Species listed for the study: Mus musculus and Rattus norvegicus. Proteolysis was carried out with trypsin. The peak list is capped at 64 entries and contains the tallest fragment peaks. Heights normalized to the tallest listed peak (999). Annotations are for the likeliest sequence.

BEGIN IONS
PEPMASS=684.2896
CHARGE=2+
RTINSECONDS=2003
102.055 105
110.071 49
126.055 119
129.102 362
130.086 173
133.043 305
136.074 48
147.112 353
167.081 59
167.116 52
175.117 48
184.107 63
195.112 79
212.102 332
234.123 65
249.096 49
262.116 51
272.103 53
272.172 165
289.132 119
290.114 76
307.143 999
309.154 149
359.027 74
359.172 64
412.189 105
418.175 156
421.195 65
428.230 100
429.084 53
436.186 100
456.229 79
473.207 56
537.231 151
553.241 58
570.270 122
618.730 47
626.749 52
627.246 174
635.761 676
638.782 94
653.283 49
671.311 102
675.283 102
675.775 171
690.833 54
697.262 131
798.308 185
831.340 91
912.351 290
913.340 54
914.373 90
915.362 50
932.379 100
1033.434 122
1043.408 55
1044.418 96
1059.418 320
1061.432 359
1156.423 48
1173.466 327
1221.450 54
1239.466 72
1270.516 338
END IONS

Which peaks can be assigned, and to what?
147.112 (y1+ +K); 307.143 (y2+ +C[Carbamidomethyl]); 436.186 (y3+ +E); 537.231 (y4+ +T); 697.262 (y5+ +C[Carbamidomethyl]); 798.308 (y6+ +T); 912.351 (y7+ +N); 1059.418 (y8+ +F); 1173.466 (y9+ +N); 1270.516 (y10+ +P); 635.761 (y10++); 195.112 (b2+ +PP); 309.154 (b3+ +N); 570.270 (b5+ +FN); 671.311 (b6+ +T); 831.340 (b7+ +C[Carbamidomethyl]); 1061.432 (b9+ +TE); 129.102 (y1-H2O+); 130.086 (y1-NH3+); 289.132 (y2-H2O+); 290.114 (y2-NH3+); 418.175 (y3-H2O+); 626.749 (y10-H2O++); 627.246 (y10-NH3++); 553.241 (b5-NH3+); 914.373 (b8-H2O+); 915.362 (b8-NH3+); 167.116 (a2+); 1033.434 (a9+); 675.283 (precursor-H2O++); 675.775 (precursor-NH3++); 184.107 (int PN-CO); 212.102 (int PN); 234.123 (int NF-CO); 262.116 (int NF); 359.172 (int PNF); 473.207 (int PNFN); 102.055 (Imm-E); 133.043 (Imm-C(cam)); 913.340 (y7+ isotope)

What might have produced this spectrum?
PPNFNTC[Carbamidomethyl]TEC[Carbamidomethyl]K
Assignment confidence: 99%
Other contenders: n/a

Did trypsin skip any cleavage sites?
It has none.